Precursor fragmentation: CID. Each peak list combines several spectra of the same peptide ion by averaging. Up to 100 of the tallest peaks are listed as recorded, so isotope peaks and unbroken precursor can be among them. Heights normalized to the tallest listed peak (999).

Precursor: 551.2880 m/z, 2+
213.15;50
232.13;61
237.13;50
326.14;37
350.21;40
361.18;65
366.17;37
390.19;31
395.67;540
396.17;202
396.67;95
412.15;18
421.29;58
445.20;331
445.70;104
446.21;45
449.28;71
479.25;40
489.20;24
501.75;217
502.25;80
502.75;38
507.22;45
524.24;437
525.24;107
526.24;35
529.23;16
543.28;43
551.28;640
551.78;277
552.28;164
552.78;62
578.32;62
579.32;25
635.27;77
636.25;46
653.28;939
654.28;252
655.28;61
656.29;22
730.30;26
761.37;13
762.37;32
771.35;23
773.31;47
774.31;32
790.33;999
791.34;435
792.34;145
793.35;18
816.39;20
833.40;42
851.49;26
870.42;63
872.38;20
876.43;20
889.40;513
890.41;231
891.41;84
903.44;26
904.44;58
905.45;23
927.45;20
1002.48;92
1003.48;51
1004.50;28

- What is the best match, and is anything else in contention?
  VLVHEYEGR (99%)

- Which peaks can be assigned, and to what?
  213.15 b2+; 232.13 y2+; 237.13 int. VH; 350.21 int. LVH; 361.18 y3+; 366.17 int. VHE; 395.67 y6++; 396.17 y6++ M+1; 396.67 y6++ M+2; 421.29 a4+; 445.20 y7++; 445.70 y7++ M+1; 446.21 y7++ M+2; 449.28 b4+; 479.25 int. LVHE; 501.75 y8++; 502.25 y8++ M+1; 502.75 y8++ M+2; 507.22 y4-NH3+; 524.24 y4+; 525.24 y4+ M+1; 526.24 y4+ M+2; 529.23 int. VHEY; 551.28 precursor++; 551.78 precursor++ M+1; 552.28 precursor++ M+2; 552.78 precursor++ M+3; 578.32 b5+; 579.32 b5+ M+1; 635.27 y5-H2O+; 636.25 y5-NH3+; 653.28 y5+; 654.28 y5+ M+1; 655.28 y5+ M+2; 656.29 y5+ M+3; 773.31 y6-NH3+; 774.31 y6-NH3+ M+1; 790.33 y6+; 791.34 y6+ M+1; 792.34 y6+ M+2; 793.35 y6+ M+3; 870.42 b7+; 872.38 y7-NH3+; 889.40 y7+; 890.41 y7+ M+1; 891.41 y7+ M+2; 927.45 b8+; 1002.48 y8+; 1003.48 y8+ M+1; 1004.50 y8+ M+2

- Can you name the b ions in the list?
  b2, b4, b5, b7 and b8.

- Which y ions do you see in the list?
  y2, y3, y4, y5, y6, y7 and y8.

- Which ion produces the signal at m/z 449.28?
  That's b4+ at m/z 449.28, in other words the first 4 residues (VLVH), charge 1+.